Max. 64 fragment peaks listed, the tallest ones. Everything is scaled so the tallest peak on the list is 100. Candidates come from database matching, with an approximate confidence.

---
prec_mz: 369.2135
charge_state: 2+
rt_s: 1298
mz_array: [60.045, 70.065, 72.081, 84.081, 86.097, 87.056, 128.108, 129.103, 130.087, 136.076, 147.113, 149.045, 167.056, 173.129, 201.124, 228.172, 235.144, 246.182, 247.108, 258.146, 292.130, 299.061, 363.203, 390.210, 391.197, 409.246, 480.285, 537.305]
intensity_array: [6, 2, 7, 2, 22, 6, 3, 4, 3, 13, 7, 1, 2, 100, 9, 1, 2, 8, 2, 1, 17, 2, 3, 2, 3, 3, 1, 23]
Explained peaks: 60.045 [a1] | 72.081 [Imm-V] | 84.081 [Imm-K-17] | 86.097 [Imm-L/I] | 129.103 [y1-18] | 130.087 [y1-17] | 136.076 [Imm-Y] | 147.113 [y1] | 173.129 [a2] | 201.124 [b2] | 228.172 [y2-18] | 246.182 [y2] | 258.146 [b3] | 292.130 [internal GAY] | 391.197 [internal GAYV] | 409.246 [y3] | 480.285 [y4] | 537.305 [y5]
ID: SLGAYVK
Reliability: secure, 99%
Elemental formula: C34H56N8O10
Monoisotopic mass: 736.4119 Da
Error: +0.7 ppm
Intensity explained: 90%
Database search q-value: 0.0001
Precursor neutral mass: 736.412 Da
Order not shown by the fragments: S1-L2

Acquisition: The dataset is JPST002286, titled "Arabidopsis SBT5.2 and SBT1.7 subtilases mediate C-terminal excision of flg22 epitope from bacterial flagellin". Experimental condition: organism: Arabidopsis thaliana; strain: Columbia; material: submerged culture medium; genotype: wild type; medium: B5 liquid medium with 1% sucrose; extract: Lys-C/trypsin digest. Protease: trypsin. Instrument: Q Exactive, HCD.